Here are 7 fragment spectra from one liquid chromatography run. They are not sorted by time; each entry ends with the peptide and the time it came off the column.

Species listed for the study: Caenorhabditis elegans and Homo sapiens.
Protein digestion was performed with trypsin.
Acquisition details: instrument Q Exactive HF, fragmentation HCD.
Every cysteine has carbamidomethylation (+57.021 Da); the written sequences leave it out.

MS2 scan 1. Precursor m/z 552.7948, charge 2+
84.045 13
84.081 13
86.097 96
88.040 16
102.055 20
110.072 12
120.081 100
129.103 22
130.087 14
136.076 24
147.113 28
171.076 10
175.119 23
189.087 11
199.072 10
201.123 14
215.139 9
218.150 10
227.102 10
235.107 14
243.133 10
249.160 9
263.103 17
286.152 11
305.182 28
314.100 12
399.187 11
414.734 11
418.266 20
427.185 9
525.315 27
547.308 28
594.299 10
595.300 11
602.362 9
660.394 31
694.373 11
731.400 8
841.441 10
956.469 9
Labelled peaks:
84.05,imm E-18
84.08,imm K-17
86.10,imm L/I
88.04,imm D
102.06,a1
129.10,y1-18
130.09,y1-17
147.11,y1
189.09,a2
199.07,b2-18
201.12,y2-17
215.14,internal-LE-28
218.15,y2
243.13,internal-LE
305.18,y3
314.10,b3-18
418.27,y4
427.19,b4-18
547.31,y5
660.39,y6
Top hit: ESDLLELSAK - 0.99
Eluted at 89.5 min

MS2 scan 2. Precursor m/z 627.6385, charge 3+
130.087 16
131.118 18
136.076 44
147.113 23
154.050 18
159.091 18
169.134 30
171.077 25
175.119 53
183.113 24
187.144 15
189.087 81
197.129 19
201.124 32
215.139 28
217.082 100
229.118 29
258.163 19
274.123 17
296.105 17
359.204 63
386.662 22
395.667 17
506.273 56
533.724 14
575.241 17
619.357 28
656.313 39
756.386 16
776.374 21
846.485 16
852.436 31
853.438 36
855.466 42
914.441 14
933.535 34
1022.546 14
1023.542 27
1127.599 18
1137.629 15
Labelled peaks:
136.08,imm Y
175.12,y1
189.09,a2
217.08,b2
274.12,internal-LC
359.20,y3
506.27,y4
575.24,b10^2
619.36,y5
776.37,y13^2
846.49,y7
1127.60,y10
Top hit: SELCYTGHSNLLFPSR - 0.99
Eluted at 104.1 min

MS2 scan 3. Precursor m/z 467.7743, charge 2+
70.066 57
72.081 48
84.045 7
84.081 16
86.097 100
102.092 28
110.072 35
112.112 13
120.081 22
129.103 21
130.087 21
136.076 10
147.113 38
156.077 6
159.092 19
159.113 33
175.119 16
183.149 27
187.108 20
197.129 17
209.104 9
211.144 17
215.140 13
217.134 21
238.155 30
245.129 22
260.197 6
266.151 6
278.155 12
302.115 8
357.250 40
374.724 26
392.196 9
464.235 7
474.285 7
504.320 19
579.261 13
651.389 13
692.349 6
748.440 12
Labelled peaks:
70.07,imm P
72.08,imm V
84.08,imm K-17
86.10,imm L/I
120.08,imm F
129.10,y1-18
130.09,y1-17
147.11,y1
159.11,a2
183.15,internal-PL-28
187.11,b2
211.14,internal-PL
217.13,internal-PF-28
245.13,internal-PF
260.20,y2
266.15,b3-18
357.25,y3
374.72,y6^2
392.20,internal-PFF
504.32,y4
651.39,y5
748.44,y6
Top hit: VSPFFPLK - 0.99
Eluted at 120.6 min

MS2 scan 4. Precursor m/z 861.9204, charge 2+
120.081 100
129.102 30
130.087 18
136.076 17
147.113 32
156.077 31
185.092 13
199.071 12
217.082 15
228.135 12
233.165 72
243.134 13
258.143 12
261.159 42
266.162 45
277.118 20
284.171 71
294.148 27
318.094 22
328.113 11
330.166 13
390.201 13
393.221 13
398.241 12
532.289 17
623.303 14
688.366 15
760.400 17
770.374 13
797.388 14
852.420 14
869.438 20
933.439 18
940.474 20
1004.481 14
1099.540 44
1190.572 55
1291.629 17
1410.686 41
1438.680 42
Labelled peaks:
120.08,imm F
129.10,y1-18
130.09,y1-17
136.08,imm Y
147.11,y1
199.07,internal-ES-18
217.08,internal-ES
233.17,a2
243.13,internal-EL
261.16,b2
277.12,y2-17
294.15,y2
330.17,internal-SEL
390.20,b3
393.22,y3
623.30,y5
770.37,y6
869.44,y7-64
933.44,y7
940.47,y8-64
1004.48,y8
1099.54,y9-18
Top hit: LFESELAYFTEVM(ox)K - 0.99
Eluted at 141.9 min

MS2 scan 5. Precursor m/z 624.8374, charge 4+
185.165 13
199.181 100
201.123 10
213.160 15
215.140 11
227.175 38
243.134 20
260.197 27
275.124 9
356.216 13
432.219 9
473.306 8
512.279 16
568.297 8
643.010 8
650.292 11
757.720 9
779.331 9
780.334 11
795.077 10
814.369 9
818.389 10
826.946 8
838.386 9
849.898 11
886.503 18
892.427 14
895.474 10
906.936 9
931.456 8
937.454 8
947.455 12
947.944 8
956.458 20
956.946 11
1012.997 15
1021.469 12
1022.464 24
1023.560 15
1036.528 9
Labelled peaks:
185.17,internal-VL-28
199.18,a2
201.12,internal-SL
213.16,internal-VL
215.14,internal-LE-28
227.18,b2
243.13,internal-LE
260.20,y2
275.12,internal-HH
356.22,b3
473.31,y4
512.28,y9^2
643.01,y17^3
795.08,y21^3
826.95,y15^2
886.50,y8
895.47,y16^2
931.46,b8
1013.00,y18-17^2
1023.56,y9
Top hit: ILEVDHHSLINTTHENAVNVLK - 0.99
Eluted at 98.4 min

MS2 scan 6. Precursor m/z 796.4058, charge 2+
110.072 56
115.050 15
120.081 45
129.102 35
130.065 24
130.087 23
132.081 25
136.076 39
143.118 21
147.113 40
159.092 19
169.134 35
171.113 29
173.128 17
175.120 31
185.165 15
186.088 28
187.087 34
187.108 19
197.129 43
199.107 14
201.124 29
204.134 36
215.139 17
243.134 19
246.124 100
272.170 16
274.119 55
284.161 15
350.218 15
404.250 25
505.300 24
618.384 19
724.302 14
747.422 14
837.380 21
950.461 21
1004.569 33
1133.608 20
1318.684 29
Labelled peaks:
129.10,y1-18
130.09,y1-17
143.12,internal-IG-28
147.11,y1
159.09,imm W
171.11,internal-IG
173.13,internal-SL-28
186.09,internal-GQ
187.11,y2-17
197.13,internal-LT-18
201.12,internal-SL
204.13,y2
215.14,internal-LT
243.13,internal-LE
246.12,a2
274.12,b2
404.25,y4
505.30,y5
618.38,y6
747.42,y7
1004.57,y10
1133.61,y11
1318.68,y13
Top hit: SWGQEGSLELTSIGK - 0.99
Eluted at 115.9 min

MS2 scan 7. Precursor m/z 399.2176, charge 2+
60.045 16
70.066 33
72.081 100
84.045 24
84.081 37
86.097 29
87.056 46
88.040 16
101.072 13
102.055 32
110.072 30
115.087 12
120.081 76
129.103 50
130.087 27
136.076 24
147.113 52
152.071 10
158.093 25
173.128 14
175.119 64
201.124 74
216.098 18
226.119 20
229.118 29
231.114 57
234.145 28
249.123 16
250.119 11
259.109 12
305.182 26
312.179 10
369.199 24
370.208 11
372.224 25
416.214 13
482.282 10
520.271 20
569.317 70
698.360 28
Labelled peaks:
60.05,imm S
72.08,imm V
84.05,imm E-18
86.10,imm L/I
102.06,imm E
110.07,imm H
158.09,y1-17
175.12,y1
201.12,a2
229.12,b2
312.18,y2
369.20,y3
482.28,y4
569.32,y5
698.36,y6
Top hit: VESLGHR - 0.99
Eluted at 10.5 min